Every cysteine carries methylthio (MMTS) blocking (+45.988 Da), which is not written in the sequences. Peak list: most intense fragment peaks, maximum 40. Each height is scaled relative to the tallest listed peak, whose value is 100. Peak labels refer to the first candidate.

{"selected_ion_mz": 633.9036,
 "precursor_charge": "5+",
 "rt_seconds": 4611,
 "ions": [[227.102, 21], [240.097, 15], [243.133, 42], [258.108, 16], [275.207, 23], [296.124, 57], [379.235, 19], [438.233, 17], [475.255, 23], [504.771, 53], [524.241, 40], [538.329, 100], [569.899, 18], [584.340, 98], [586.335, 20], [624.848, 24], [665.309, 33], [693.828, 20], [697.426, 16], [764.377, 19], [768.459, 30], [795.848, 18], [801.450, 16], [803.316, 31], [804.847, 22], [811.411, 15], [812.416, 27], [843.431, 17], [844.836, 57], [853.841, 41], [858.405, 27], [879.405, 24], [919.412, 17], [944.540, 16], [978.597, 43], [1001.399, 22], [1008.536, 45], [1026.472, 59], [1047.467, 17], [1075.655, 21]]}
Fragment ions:
| m/z | ion |
|---|---|
| 538.329 | y10(2+) |
| 584.340 | y5 |
| 844.836 | b15-H2O(2+) |
| 978.597 | y9 |
| 853.841 | b15(2+) |
| 803.316 | b14(2+) |
| 768.459 | y7 |
| 275.207 | y2 |
| 1001.399 | b18-H2O(2+) |
| 804.847 | b15-H3PO4(2+) |
| 1075.655 | y10 |
| 227.102 | internal PE |
| 379.235 | internal APPI |
| 438.233 | internal PPDK |
| 697.426 | y6 |
Top candidate: RQHSACASTS(ph)HIAETPESAPPIALPPDKK [25%]; else RQHSACAS(ph)TSHIAETPESAPPIALPPDKK [25%]; else RQHS(ph)ACASTSHIAETPESAPPIALPPDKK [25%]
These differ only in where the modification sits.
Precursor neutral mass: 3164.482 Da

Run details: The sample material stems from Homo sapiens. Experimental condition: strain: HEK293T; material: cells (anti-FLAG immunoprecipitate); time: 48 h after transfection. The digesting enzyme was trypsin. Run on Q Exactive, fragmented with HCD.